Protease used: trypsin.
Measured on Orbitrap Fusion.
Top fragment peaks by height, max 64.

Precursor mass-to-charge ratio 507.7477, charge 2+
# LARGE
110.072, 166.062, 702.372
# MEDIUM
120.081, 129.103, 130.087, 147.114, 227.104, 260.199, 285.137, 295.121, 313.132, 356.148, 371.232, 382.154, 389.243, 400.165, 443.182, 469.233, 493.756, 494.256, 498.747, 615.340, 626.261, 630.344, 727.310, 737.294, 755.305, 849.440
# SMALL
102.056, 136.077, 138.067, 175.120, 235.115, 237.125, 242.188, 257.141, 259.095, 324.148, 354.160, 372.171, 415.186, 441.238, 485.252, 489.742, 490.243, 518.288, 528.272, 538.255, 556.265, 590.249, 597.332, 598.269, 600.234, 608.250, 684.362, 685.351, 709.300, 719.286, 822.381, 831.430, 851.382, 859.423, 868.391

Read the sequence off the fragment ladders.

The neutral mass is 1013.481 Da for the 2+ precursor at m/z 507.7477.

y series, C-terminal residue first, counted from water plus a proton (19.018):
y1 147.114: +128.096 = K
y2 260.199: +113.085 = L/I
y3 389.243: +129.044 = E
y4 518.288: +129.045 = E
y5 615.340: +97.052 = P
y6 702.372: +87.032 = S
y7 849.440: +147.068 = F
Gap between the last y ion and the whole peptide (MH+): 165.05 = H with the terminal +27.99

We read the b series from the N-terminus, starting from a proton (1.007):
b1 166.062: +165.055 = H with the terminal +27.99
b2 313.132: +147.070 = F
b3 400.165: +87.033 = S
b5 626.261: +226.096 = maybe E + P; order not shown
b6 755.305: +129.044 = E
b7 868.391: +113.086 = L/I
Step from the last b ion to MH+ less water: 128.09 = K

The peptide assignment is [Formyl]-HFSPEELK, for which the calculated mass is 1013.482 Da. The masses do not tell L from I, so that choice is not read from the ladders.

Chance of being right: 0.90
Marked peaks:
mz,ion
102.056,imm. E
110.072,imm. H
120.081,imm. F
129.103,y1-H2O
130.087,y1-NH3
138.067,a1
147.114,y1
166.062,b1
227.104,PE internal
242.188,y2-H2O
259.095,EE internal
260.199,y2
285.137,a2
295.121,b2-H2O
313.132,b2
356.148,PEE internal
371.232,y3-H2O
372.171,a3
382.154,b3-H2O
389.243,y3
400.165,b3
443.182,SPEE internal
469.233,PEEL internal
498.747,precursor-H2O 2+
518.288,y4
597.332,y5-H2O
598.269,a5
608.250,b5-H2O
615.340,y5
626.261,b5
684.362,y6-H2O
685.351,y6-NH3
702.372,y6
727.310,a6
737.294,b6-H2O
755.305,b6
831.430,y7-H2O
849.440,y7
868.391,b7